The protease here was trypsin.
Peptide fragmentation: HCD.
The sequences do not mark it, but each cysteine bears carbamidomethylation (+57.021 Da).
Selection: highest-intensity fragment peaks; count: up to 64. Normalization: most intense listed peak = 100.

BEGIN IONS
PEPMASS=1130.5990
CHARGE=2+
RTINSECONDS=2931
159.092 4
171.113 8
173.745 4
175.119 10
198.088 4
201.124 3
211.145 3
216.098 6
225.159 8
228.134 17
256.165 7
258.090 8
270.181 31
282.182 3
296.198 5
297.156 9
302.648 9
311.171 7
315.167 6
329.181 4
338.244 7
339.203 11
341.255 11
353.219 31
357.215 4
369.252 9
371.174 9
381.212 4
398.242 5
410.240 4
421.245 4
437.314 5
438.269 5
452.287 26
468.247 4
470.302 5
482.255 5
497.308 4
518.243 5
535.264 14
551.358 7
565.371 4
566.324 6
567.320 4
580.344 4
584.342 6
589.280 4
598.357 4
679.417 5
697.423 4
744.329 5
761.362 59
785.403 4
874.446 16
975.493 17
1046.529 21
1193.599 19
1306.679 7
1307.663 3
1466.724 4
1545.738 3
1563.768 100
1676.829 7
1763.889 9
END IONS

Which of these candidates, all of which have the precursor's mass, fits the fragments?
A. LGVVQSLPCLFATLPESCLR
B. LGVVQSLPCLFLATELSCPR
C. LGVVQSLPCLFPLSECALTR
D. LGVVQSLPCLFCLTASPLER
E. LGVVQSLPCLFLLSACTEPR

The answer is A. Matched fragment ions of the b and y series: 17 for A, 15 for B, 14 for C, 14 for D and 14 for E.

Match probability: 99%
What each peak is: {"b2": 171.11, "y1": 175.12, "int QS-H2O": 198.09, "int SL": 201.12, "int LP": 211.15, "int QS": 216.10, "int VQ": 228.13, "int GVV": 256.17, "int PC": 258.09, "b3": 270.18, "int VQS-H2O": 297.16, "int QSL-H2O": 311.17, "int VQS": 315.17, "int QSL": 329.18, "a4": 341.26, "b4": 369.25, "int LPC": 371.17, "b5": 497.31, "y4-NH3": 518.24, "y4": 535.26, "b6-H2O": 566.32, "b6-NH3": 567.32, "b6": 584.34, "int PCLFA": 589.28, "b7-H2O": 679.42, "b7": 697.42, "y6-NH3": 744.33, "y6": 761.36, "y7": 874.45, "y8": 975.49, "y9": 1046.53, "y10": 1193.60, "y11": 1306.68, "y12": 1466.72, "y13": 1563.77, "y15": 1763.89}